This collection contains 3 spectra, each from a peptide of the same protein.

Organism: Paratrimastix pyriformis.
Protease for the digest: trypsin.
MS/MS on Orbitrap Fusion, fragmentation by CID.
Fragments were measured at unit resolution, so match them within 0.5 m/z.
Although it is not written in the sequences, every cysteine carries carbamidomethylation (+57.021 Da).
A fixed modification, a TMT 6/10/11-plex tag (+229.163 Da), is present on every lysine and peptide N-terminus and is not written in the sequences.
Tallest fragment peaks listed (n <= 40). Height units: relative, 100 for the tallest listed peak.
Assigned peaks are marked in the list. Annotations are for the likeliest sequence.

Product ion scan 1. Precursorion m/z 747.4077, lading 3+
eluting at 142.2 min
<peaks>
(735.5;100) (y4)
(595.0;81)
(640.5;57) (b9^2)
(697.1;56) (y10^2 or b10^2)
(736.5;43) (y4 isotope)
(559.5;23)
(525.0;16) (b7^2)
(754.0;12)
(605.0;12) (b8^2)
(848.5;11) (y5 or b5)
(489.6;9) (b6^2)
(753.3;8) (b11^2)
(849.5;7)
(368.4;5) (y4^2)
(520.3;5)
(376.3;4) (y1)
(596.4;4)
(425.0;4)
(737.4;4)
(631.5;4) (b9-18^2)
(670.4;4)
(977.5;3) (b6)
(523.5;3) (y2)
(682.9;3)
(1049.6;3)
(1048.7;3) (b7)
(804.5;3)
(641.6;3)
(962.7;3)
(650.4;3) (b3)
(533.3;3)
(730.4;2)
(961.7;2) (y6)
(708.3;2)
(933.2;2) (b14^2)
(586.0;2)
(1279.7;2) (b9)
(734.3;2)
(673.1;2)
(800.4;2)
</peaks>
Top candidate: YEQVVEACALLPDFK
Conf.: 0.99

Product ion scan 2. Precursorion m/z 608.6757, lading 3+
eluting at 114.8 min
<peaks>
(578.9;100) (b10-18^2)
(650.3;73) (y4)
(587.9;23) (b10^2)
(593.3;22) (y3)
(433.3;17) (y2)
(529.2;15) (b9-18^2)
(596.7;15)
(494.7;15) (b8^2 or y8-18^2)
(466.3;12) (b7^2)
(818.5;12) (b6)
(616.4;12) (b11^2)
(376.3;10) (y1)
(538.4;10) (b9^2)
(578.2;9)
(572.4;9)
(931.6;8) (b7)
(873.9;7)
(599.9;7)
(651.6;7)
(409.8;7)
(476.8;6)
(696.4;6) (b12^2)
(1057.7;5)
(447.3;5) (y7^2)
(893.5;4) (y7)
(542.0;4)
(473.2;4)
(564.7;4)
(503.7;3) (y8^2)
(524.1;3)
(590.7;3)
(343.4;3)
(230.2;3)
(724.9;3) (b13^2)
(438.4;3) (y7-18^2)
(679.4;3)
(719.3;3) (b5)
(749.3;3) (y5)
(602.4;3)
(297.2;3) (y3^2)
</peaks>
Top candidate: GSLTMVIGSVGCGK
Conf.: 0.99

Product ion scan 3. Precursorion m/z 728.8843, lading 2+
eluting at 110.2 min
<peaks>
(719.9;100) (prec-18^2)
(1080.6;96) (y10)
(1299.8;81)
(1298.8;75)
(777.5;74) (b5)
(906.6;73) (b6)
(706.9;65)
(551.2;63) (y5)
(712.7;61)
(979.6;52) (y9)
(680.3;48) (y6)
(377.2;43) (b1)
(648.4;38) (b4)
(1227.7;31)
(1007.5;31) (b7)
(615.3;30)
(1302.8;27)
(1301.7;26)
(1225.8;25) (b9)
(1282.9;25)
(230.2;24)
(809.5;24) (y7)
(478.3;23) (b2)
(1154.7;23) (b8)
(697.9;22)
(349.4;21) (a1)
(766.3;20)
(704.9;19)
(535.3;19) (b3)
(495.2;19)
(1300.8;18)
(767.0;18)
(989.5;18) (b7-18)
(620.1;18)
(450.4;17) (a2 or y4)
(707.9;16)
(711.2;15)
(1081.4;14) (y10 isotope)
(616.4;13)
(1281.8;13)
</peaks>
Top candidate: FTGLEETFAGR
Conf.: 0.99

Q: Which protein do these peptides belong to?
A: Multidrug resistance-associated protein (PAPYR_10096, A0ABQ8UDV7).